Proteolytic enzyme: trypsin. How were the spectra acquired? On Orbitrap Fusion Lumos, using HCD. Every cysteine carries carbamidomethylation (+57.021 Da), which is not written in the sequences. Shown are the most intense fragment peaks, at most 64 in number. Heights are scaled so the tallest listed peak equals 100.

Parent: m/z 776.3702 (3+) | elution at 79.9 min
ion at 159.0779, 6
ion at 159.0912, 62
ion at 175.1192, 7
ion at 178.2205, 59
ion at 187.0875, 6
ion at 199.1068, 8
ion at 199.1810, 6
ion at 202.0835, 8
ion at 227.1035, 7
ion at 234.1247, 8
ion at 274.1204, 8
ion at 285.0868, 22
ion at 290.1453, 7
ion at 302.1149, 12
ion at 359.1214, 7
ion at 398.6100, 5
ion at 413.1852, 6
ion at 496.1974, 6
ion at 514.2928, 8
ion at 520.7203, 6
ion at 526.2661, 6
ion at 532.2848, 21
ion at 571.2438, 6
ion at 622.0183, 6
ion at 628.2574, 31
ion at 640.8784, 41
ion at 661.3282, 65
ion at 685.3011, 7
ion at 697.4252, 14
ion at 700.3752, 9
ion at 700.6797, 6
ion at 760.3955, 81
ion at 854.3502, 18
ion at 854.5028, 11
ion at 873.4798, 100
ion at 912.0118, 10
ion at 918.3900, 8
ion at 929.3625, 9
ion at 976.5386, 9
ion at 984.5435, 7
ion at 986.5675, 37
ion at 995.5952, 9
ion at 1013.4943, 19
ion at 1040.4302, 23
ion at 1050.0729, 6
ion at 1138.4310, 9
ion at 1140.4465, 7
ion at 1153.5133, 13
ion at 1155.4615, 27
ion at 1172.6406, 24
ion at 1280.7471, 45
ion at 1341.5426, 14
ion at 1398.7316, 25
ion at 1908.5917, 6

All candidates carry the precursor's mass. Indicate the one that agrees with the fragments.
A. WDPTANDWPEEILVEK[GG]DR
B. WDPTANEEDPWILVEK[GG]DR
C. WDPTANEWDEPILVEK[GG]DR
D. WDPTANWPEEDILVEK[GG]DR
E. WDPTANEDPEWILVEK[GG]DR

The answer is E, WDPTANEDPEWILVEK[GG]DR. b and y ions matched: 12 for A, 14 for B, 12 for C, 12 for D and 16 for E.

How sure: 99%
Ion assignments: {"imm. W": 159.0912, "y1": 175.1192, "PT internal": 199.1068, "PE internal": 227.1035, "a2": 274.1204, "y2": 290.1453, "b2": 302.1149, "NED internal": 359.1214, "PEW internal": 413.1852, "PEWI internal": 526.2661, "y3": 532.2848, "b5": 571.2438, "PTANED internal": 628.2574, "y4": 661.3282, "b6": 685.3011, "y5": 760.3955, "y6": 873.4798, "b8": 929.3625, "y7": 986.5675, "y16(2+)": 1013.4943, "b10-NH3": 1138.4310, "b10": 1155.4615, "y8": 1172.6406, "b11": 1341.5426, "y10": 1398.7316}